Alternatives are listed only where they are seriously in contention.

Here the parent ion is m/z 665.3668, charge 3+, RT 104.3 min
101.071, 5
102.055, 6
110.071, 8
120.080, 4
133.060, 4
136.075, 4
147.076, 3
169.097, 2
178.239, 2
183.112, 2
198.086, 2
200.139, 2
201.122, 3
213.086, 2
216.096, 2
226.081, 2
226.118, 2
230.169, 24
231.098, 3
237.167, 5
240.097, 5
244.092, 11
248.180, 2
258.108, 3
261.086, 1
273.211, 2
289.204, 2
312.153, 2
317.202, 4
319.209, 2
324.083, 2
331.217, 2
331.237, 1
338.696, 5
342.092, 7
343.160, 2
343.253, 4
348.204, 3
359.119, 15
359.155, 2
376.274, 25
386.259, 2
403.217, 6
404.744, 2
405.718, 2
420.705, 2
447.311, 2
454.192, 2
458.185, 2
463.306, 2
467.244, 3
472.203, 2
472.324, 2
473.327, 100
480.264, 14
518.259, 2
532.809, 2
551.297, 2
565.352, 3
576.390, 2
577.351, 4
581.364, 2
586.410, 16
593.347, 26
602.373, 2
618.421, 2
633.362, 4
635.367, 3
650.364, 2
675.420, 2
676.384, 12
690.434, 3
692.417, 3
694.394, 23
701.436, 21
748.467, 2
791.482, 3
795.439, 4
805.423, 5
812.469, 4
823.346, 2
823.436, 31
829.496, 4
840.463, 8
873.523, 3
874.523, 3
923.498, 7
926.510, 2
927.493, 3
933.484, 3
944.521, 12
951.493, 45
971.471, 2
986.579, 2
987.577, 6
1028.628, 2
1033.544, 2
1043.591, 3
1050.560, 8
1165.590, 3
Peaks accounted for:
376.27  y1+ +K[TMT6plex]
473.33  y2+ +P
237.17  y2++
586.41  y3+ +L
701.44  y4+ +D
829.50  y5+ +Q
944.52  y6+ +N[Deamidated]
1043.59  y7+ +V
317.20  b1+ +[TMT6plex]-S
480.26  b2+ +Y
593.35  b3+ +L
694.39  b4+ +T
823.44  b5+ +E
951.49  b6+ +Q
1050.56  b7+ +V
1165.59  b8+ +N[Deamidated]
812.47  y5-NH3+
926.51  y6-H2O+
927.49  y6-NH3+
676.38  b4-H2O+
805.42  b5-H2O+
933.48  b6-H2O+
1033.54  b7-NH3+
289.20  a1+
565.35  a3+
795.44  a5+
923.50  a6+
213.09  int TE-H2O
216.10  int N[Deamidated]Q-CO
231.10  int TE
240.10  int EQ-H2O
244.09  int N[Deamidated]Q
258.11  int EQ
343.16  int QVN[Deamidated]
359.12  int N[Deamidated]QD
359.16  int TEQ
458.19  int VN[Deamidated]QD
472.20  int EQVN[Deamidated]
101.07  immonium Q
102.06  immonium E
136.08  immonium Y
230.17  tag ion
Matches:
#1 [TMT6plex]-SYLTEQVN[Deamidated]QDLPK[TMT6plex]: 0.99
Modifications: a TMT 6/10/11-plex tag on the N-terminus, deamidation on N8 and a TMT 6/10/11-plex tag on K13
Chemical formula: C83[13C]8H146N18[15N]2O29
Calculated mass: 1993.0774 Da
Precursor error: +0.6 ppm
Bonds covered: 12 of 12

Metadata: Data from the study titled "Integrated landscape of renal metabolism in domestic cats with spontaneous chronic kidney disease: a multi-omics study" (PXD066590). Species: Felis catus. Conditions of this sample: material: kidney cortex. Proteins were subjected to digestion with trypsin. The data come from Orbitrap Fusion Lumos.